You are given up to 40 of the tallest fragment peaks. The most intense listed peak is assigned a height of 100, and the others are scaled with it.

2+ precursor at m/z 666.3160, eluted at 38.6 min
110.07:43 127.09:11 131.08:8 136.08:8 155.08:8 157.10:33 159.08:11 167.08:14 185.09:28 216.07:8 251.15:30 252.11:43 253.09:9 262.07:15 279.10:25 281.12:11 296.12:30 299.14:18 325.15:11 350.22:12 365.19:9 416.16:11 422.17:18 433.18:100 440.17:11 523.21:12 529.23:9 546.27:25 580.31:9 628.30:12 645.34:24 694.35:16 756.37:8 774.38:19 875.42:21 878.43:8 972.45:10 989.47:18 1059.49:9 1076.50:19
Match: TGPSNTEVIHNY
Estimated confidence: very strong
PTMs: none | Chemical formula: C57H86N16O21 | Precursor error: +1.6 ppm | Matched intensity: 86% | Cleavages seen: 9 of 11 | Source protein: D-amino-acid oxidase (DAO, P14920) | Measured neutral mass: 1330.617 Da | Order not fixed by the main ion series: T1-G2, N11-Y12
Fragment annotation: 110.07: Imm-H, 127.09: int GP-CO, 131.08: a2, 136.08: Imm-Y, 155.08: int GP, 157.10: int PS-CO, 159.08: b2, 167.08: int PS-H2O, 185.09: int PS, 251.15: int IH, 252.11: int HN, 279.10: y2-NH3, 281.12: int PSN-H2O, 296.12: y2, 299.14: int PSN, 325.15: b4-H2O, 350.22: int VIH, 365.19: int IHN, 416.16: y3-NH3, 433.18: y3, 440.17: b5-NH3, 529.23: int PSNTE, 546.27: y4, 628.30: int PSNTEV, 645.34: y5, 756.37: y6-H2O, 774.38: y6, 875.42: y7, 972.45: y8-NH3, 989.47: y8, 1076.50: y9

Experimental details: Taxonomy: Homo sapiens. The method of fragmentation was HCD.